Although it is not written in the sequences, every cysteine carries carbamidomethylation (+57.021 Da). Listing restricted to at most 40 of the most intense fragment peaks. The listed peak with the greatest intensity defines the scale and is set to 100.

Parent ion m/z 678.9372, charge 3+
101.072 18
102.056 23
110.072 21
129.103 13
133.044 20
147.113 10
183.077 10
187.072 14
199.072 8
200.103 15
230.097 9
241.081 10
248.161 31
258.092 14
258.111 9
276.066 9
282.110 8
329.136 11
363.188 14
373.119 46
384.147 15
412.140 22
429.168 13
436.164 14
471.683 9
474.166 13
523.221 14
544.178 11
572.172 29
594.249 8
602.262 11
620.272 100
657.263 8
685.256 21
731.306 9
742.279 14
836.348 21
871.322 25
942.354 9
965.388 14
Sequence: CGGHCIGEAQESEPCDTK
Probability correct: 99%
Modifications: only the fixed ones; Error: +1.0 ppm; Cleavages seen: 13 of 17; Order taken from the database: C1-H4, S12-E13
Ions assigned: 101.072 immonium Q; 102.056 immonium E; 110.072 immonium H; 129.103 y1-H2O; 133.044 a1; 147.113 y1; 187.072 internal-GE; 200.103 internal-AQ; 230.097 internal-PC-CO; 248.161 y2; 258.092 internal-PC; 258.111 internal-QE; 276.066 internal-CD; 363.188 y3; 373.119 internal-PCD; 384.147 a4; 412.140 b4; 436.164 b8(2+); 471.683 b9(2+); 474.166 internal-SEPC; 523.221 y4; 544.178 a5; 572.172 b5; 602.262 y5-H2O; 620.272 y5; 657.263 a6; 685.256 b6; 731.306 y6-H2O; 742.279 b7; 836.348 y7; 871.322 b8; 942.354 b9; 965.388 y8

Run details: Proteins were cut into peptides with trypsin. Fragmentation: HCD; instrument: Q Exactive.